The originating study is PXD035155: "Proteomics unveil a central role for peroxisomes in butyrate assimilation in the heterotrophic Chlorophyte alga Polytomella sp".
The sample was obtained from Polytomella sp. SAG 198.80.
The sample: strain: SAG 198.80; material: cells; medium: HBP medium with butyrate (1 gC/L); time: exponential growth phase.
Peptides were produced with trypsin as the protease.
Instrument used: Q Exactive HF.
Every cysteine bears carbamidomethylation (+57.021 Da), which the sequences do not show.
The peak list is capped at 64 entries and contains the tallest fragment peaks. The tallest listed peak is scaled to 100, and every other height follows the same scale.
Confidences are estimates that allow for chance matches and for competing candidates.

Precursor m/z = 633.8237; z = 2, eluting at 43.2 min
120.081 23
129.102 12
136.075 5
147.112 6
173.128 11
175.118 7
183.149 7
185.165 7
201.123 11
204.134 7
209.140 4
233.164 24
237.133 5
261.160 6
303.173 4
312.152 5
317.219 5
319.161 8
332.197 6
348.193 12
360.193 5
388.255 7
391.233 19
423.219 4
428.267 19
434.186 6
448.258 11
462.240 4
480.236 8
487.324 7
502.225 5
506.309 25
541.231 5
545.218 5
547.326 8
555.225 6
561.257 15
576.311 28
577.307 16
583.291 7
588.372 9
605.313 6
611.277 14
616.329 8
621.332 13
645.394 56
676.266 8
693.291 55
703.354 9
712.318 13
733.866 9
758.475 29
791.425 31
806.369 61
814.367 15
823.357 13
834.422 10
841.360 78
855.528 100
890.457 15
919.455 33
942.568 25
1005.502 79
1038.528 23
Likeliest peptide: SLFILMQDN(+0.98)GK - 0.99
Mods: deamidation on N9 | Formula: C56H91N13O18S | Monoisotopic mass: 1265.6326 Da | Intensity explained: 24% | Bond coverage: 8 of 10 | Precursor neutral mass: 1265.633 Da | Residues the ladder does not order: S1-L2, M6-Q7
Marked peaks:
  120.081 imm F
  129.102 y1-18
  147.112 y1
  173.128 a2
  201.123 b2
  204.134 y2
  319.161 y3
  348.193 b3
  434.186 y4
  487.324 internal-LFIL
  545.218 y5-17
  676.266 y6-17
  693.291 y6
  806.369 y7
  919.455 y8